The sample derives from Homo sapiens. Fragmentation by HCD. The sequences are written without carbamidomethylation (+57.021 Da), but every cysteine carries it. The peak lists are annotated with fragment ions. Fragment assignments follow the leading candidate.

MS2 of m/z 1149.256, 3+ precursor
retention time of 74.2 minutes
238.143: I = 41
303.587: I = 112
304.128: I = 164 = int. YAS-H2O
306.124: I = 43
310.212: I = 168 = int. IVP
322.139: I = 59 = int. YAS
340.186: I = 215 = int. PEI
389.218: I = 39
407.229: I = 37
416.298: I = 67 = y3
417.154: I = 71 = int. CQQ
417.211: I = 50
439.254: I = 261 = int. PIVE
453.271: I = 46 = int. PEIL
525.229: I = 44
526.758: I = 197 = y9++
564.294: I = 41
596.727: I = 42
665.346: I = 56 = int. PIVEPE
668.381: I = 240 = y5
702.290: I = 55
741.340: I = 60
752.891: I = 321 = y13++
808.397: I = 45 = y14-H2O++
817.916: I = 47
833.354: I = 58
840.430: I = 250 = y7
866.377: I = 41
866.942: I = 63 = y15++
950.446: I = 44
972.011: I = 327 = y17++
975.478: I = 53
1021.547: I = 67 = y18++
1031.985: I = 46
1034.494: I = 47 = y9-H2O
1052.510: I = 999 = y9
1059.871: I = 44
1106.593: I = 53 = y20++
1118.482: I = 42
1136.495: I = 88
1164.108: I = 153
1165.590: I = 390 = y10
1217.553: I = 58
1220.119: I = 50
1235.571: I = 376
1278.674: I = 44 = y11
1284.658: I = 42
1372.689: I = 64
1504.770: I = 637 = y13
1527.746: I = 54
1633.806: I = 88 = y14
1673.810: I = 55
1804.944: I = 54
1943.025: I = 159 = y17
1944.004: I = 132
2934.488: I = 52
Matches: {"(ac)-ARYASICQQNGIVPIVEPEILPDGDHDLKR": 0.90}
Mods: acetylation on the N-terminus; Molecular formula: C150H241N43O48S; Measured neutral mass: 3444.746 Da